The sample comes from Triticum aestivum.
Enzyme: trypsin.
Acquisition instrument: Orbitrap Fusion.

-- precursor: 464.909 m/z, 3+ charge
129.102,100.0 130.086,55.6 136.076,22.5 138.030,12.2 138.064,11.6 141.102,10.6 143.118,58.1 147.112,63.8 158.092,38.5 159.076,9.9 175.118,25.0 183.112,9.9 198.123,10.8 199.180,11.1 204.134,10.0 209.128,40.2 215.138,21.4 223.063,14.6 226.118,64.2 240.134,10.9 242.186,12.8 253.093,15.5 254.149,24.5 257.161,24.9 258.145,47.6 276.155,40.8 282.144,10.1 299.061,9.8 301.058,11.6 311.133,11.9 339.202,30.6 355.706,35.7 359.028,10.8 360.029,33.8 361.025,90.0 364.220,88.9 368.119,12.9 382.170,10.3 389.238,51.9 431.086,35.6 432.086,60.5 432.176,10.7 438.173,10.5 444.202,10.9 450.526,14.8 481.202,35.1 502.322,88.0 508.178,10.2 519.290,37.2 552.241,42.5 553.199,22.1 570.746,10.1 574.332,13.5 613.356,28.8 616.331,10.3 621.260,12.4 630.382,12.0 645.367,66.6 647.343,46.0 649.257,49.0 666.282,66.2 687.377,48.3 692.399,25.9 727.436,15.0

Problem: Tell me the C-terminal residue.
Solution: Residue: lysine (K).

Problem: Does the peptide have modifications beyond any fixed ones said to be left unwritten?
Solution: No.

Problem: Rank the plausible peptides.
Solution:
- IDHDANPQIIEK: 99%

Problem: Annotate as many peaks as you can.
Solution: y1 = 147.112, y2 = 276.155, y3 = 389.238, y4 = 502.322, y5 = 630.382, y6 = 727.436, y6++ = 364.220, b4 = 481.202, b5 = 552.241, b6 = 666.282, b7++ = 382.170, y1-H2O = 129.102, y1-NH3 = 130.086, y2-H2O = 258.145, y5-NH3 = 613.356, y6-NH3++ = 355.706, b6-NH3 = 649.257, internal PQI = 339.202, internal DHD = 368.119, internal HDAN = 438.173

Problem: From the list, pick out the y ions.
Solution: y1, y2, y3, y4, y5 and y6.